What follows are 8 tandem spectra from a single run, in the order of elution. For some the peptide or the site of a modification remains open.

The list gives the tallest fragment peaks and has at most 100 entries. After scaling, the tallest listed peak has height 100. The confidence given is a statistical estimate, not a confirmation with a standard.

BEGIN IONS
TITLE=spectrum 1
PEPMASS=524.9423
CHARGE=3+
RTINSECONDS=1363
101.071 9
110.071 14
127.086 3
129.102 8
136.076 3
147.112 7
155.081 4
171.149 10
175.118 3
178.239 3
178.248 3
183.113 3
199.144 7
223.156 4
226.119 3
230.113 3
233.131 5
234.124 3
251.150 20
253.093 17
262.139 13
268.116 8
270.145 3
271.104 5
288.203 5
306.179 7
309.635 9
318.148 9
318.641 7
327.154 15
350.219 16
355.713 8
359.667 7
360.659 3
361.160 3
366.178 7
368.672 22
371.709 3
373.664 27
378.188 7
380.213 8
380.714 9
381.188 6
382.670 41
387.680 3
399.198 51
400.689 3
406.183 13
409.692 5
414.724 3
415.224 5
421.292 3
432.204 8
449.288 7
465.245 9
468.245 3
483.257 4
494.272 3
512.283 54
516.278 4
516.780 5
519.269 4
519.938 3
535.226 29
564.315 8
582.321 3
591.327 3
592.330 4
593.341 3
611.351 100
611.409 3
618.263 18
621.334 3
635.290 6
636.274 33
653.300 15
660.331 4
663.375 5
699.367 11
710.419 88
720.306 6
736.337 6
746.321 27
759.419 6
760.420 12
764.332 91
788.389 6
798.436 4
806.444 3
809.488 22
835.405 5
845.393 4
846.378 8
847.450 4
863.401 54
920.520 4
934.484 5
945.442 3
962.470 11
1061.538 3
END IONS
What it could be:
- (+26)-AGNHETQVVVLHDK, 90%
Fragment matches:
ion	m/z
imm. Q	101.071
imm. H	110.071
a2	127.086
y1-H2O	129.102
y1	147.112
b2	155.081
int VV-CO	171.149
int VV	199.144
int LH-CO	223.156
int TQ	230.113
int LH	251.150
int HD	253.093
y2	262.139
b5^2	268.116
y5^2	306.179
b6-H2O^2	309.635
b6^2	318.641
int VLH	350.219
y6^2	355.713
int LHD	366.178
b7-H2O^2	373.664
a4	378.188
y3-H2O	381.188
b7^2	382.670
y3	399.198
b4	406.183
b8^2	432.204
int VVLH	449.288
int VLHD	465.245
y4-H2O	494.272
y4	512.283
precursor-NH3^3	519.269
b5	535.226
y5-H2O	593.341
y5	611.351
b6-H2O	618.263
b6	636.274
y6	710.419
a7	736.337
b7-H2O	746.321
b7	764.332
y7	809.488
a8	835.405
b8-H2O	845.393
b8-NH3	846.378
b8	863.401
y8-NH3	920.520
b9-NH3	945.442
b9	962.470
b10	1061.538

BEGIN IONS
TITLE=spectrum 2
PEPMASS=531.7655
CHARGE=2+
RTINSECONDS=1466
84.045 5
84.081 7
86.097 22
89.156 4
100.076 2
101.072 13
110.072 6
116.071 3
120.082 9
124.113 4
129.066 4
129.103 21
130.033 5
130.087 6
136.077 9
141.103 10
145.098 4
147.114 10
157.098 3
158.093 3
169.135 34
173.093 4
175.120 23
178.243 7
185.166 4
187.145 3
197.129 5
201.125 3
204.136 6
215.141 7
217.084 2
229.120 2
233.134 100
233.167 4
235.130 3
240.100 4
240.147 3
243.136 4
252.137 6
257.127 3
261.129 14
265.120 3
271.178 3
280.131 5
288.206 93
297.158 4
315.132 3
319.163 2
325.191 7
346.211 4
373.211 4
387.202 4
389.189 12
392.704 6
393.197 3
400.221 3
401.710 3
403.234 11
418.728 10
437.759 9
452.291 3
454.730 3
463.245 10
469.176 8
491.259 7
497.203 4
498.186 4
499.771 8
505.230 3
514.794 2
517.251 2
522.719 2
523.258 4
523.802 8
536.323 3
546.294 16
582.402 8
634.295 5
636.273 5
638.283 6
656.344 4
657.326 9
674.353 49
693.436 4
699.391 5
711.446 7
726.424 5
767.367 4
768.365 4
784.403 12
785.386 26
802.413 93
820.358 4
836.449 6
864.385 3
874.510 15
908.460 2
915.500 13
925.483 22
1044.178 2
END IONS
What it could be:
- M(ox)IQQE(me)DIR, 85%
Fragment matches:
ion	m/z
imm. Q-NH3	84.045
imm. L/I	86.097
imm. Q	101.072
y1-NH3	158.093
y1	175.120
b2-CH4SO	197.129
int DI-CO	201.125
int DI	229.120
a2	233.134
int QQ	257.127
b2	261.129
y2-NH3	271.178
y2	288.206
b3-CH4SO	325.191
b3	389.189
y6-H2O^2	392.704
y6-NH3^2	393.197
y6^2	401.710
y3	403.234
precursor-CH4SO^2	499.771
b4	517.251
precursor-NH3^2	523.258
y4	546.294
y5-H2O	656.344
y5-NH3	657.326
y5	674.353
y6-H2O	784.403
y6-NH3	785.386
y6	802.413
y7	915.500

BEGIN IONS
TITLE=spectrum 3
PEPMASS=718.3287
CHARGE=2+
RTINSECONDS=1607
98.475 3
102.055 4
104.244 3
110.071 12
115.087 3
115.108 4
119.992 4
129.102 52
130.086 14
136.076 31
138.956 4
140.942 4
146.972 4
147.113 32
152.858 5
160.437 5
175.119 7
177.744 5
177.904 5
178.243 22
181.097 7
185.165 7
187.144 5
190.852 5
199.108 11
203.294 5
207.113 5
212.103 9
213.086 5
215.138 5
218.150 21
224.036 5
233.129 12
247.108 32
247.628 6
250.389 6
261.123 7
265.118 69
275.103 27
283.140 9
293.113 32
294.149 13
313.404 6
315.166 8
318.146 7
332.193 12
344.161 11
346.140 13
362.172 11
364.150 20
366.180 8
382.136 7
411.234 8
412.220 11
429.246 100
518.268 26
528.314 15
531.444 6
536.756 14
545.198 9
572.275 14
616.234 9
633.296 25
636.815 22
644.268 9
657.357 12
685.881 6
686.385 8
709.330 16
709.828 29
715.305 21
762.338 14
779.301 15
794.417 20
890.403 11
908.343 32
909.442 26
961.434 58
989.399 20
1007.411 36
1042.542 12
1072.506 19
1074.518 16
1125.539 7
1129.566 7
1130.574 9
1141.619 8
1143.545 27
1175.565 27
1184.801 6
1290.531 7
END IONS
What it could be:
- (ac)-SYAYDHEVPNAK, 85%
Fragment matches:
ion	m/z
a1	102.055
imm. H	110.071
y1-H2O	129.102
y1-NH3	130.086
imm. Y	136.076
y1	147.113
int PN	212.103
y2	218.150
a2	265.118
b2-H2O	275.103
int PNA	283.140
b2	293.113
y3-NH3	315.166
y3	332.193
b3-H2O	346.140
b3	364.150
int HEV	366.180
int DHE	382.136
y4-H2O	411.234
y4-NH3	412.220
y4	429.246
y5	528.314
y9^2	536.756
int YDHE	545.198
y10^2	572.275
y6	657.357
precursor-H2O^2	709.330
b6	779.301
y7	794.417
b7	908.343
y8	909.442
b8-H2O	989.399
b8	1007.411
y9	1072.506
y10-H2O	1125.539
y10	1143.545

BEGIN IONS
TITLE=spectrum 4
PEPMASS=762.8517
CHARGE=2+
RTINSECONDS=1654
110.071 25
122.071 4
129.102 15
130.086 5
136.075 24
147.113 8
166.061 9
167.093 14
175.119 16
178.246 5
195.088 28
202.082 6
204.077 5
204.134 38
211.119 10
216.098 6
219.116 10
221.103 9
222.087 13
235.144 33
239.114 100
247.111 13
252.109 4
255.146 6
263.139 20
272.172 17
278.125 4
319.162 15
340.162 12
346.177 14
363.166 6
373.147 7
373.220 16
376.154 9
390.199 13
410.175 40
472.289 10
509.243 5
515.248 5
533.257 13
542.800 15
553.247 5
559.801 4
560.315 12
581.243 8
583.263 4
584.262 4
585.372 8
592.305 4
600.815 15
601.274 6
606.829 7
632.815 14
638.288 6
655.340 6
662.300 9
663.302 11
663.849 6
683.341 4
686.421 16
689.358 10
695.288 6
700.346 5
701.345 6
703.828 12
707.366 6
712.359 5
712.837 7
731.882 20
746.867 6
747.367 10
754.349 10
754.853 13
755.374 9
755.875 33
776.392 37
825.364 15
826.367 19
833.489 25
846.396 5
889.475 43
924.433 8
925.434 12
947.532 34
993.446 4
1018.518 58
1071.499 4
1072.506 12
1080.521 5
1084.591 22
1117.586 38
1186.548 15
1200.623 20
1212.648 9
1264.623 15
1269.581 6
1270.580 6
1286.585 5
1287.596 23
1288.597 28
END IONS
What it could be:
- THTNFVYEE(me)ADGK, 90%
Fragment matches:
ion	m/z
imm. H	110.071
y1-H2O	129.102
y1-NH3	130.086
imm. Y	136.075
y1	147.113
y2	204.134
a2	211.119
b2-H2O	221.103
b2	239.114
y3	319.162
b3	340.162
int TNF	363.166
y4	390.199
y5-H2O	515.248
y5	533.257
b5-H2O	583.263
b5	601.274
y6	662.300
b6	700.346
y7	825.364
y8	924.433
y9	1071.499
y11	1286.585

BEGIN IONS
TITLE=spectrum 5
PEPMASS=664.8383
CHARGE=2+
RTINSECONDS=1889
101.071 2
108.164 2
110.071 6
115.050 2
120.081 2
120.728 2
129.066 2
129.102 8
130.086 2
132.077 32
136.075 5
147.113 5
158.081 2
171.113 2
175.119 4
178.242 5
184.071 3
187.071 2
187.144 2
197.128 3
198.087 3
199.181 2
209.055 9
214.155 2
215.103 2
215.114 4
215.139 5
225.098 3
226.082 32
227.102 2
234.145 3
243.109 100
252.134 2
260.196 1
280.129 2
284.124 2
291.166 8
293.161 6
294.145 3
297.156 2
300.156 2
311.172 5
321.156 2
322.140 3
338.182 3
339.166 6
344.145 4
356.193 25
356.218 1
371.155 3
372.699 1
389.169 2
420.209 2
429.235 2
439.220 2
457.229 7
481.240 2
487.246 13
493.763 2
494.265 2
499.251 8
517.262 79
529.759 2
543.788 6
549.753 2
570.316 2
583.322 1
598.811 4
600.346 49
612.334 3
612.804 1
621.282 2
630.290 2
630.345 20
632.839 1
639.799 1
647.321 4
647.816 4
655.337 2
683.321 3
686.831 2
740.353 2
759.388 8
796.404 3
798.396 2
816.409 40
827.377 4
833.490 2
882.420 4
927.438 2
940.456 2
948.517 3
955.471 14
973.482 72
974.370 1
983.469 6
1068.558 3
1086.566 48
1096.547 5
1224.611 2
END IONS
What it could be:
- NQIE(me)GE(me)LPEGSK, 90%
Fragment matches:
ion	m/z
imm. Q	101.071
y1-H2O	129.102
y1-NH3	130.086
y1	147.113
int EG	187.071
a2	215.114
b2-H2O	225.098
b2-NH3	226.082
int PE	227.102
y2	234.145
b2	243.109
int PEG	284.124
y3	291.166
b3-H2O	338.182
b3-NH3	339.166
int E(me)GE(me)	344.145
b3	356.193
int PEGS	371.155
y4	420.209
int IE(me)GE(me)	457.229
b4-H2O	481.240
y9^2	487.246
b4	499.251
y5	517.262
y10^2	543.788
y11-H2O^2	598.811
y6-H2O	612.334
y6	630.345
y9-H2O	955.471
y9	973.482
y10-H2O	1068.558
y10	1086.566

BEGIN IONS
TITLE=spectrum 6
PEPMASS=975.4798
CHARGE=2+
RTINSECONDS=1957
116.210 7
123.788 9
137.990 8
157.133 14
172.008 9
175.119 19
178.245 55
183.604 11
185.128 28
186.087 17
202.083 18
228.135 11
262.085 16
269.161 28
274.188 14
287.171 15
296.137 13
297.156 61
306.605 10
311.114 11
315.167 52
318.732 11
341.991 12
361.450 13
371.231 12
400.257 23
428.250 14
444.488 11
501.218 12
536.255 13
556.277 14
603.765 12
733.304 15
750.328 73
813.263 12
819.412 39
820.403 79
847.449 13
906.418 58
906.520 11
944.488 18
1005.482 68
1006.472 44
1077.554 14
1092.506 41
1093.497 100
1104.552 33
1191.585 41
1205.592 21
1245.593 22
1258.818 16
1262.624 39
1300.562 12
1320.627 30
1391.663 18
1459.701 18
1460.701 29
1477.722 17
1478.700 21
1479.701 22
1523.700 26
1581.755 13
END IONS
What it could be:
- AIVSTSAN(deam)ISGEPAAQNYR, 98%
Fragment matches:
ion	m/z
a2	157.133
y1	175.119
b2	185.128
b4	371.231
y7	819.412
y9	1005.482
y10	1092.506
y11	1205.592
y12	1320.627
y13	1391.663
y14-H2O	1460.701
y14	1478.700
y14 13C	1479.701

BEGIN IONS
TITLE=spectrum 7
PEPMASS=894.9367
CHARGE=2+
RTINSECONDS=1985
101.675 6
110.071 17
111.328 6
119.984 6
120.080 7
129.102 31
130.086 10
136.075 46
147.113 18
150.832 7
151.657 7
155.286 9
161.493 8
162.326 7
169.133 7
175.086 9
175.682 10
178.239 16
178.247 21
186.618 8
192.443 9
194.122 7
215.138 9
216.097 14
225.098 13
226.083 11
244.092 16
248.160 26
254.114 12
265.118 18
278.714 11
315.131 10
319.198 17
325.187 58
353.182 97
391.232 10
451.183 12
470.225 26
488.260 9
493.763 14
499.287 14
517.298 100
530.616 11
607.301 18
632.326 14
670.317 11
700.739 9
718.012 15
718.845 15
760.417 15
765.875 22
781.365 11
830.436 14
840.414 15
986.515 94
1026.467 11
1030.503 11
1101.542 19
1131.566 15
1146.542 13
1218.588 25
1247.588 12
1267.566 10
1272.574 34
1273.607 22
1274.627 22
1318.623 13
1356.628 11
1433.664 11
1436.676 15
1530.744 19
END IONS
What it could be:
- VD(-h2o)GVYTADPEKDPTATK, 85%
Fragment matches:
ion	m/z
y1-H2O	129.102
y1-NH3	130.086
imm. Y	136.075
y1	147.113
y2	248.160
b3	254.114
int YT	265.118
y3	319.198
a4	325.187
b4	353.182
int YTAD	451.183
int DPEK	470.225
y9^2	493.763
y5-H2O	499.287
y5	517.298
y6	632.326
b7-H2O	670.317
y13^2	718.845
y7	760.417
y9	986.515
y10	1101.542
b12	1272.574

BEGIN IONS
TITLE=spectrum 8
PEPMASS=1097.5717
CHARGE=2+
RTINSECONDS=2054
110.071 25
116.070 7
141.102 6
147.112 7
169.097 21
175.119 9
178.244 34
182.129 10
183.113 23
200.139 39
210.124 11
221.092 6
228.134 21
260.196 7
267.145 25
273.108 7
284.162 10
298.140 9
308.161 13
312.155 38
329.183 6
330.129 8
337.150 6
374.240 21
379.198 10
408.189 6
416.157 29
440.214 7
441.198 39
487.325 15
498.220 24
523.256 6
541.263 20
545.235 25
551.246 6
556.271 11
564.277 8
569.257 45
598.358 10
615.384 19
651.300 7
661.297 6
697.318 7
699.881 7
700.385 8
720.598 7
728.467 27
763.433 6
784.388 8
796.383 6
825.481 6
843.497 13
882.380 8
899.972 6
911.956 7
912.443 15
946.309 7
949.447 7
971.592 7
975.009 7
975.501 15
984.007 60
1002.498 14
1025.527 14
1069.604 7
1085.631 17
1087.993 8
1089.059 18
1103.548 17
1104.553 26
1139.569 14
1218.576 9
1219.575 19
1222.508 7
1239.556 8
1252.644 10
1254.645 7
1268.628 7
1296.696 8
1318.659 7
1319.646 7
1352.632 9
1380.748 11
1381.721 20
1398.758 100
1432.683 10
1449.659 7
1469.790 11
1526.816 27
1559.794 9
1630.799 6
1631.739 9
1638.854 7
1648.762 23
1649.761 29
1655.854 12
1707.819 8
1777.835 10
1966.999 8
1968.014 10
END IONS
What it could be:
- QVPAE(me)EGAPTDNKDIQLNLK, 80%
- QVPAEE(me)GAPTDNKDIQLNLK, 10%
These differ only in where the modification sits.
Fragment matches (first sequence):
ion	m/z
int PA-CO	141.102
y1	147.112
int PA	169.097
a2	200.139
b2-H2O	210.124
b2	228.134
y2	260.196
int E(me)E	273.108
b3-NH3	308.161
int PAE(me)	312.155
int E(me)EG	330.129
y3	374.240
b4-NH3	379.198
int PAE(me)E	441.198
y4	487.325
int PAE(me)EG	498.220
int PTDNK	556.271
int PAE(me)EGA	569.257
y5-NH3	598.358
y5	615.384
b6-NH3	651.300
y12^2	699.881
y12^2 13C	700.385
y6	728.467
b8	796.383
y7-H2O	825.481
y7	843.497
y16^2	899.972
y8	971.592
y18-H2O^2	975.009
y18-NH3^2	975.501
y18^2	984.007
y9	1085.631
precursor-NH3^2	1089.059
y12-H2O	1380.748
y12-NH3	1381.721
y12	1398.758
b14-NH3	1449.659
y13	1469.790
y14	1526.816
y15	1655.854
b16	1707.819
y18	1966.999
y18 13C	1968.014

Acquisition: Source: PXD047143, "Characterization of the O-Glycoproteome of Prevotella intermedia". Source species: Prevotella intermedia ATCC 25611 = DSM 20706. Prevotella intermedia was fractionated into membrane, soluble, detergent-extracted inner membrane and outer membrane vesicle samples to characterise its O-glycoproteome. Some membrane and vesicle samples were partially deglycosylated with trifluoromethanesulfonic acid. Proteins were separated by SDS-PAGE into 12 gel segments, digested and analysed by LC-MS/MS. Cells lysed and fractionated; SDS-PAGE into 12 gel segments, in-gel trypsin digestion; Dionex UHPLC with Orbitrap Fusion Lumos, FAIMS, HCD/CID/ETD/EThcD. Recorded for this sample: strain: ATCC 25611. Peptides were generated by digestion with trypsin. The spectra come from Orbitrap Fusion Lumos, and fragmentation was by HCD.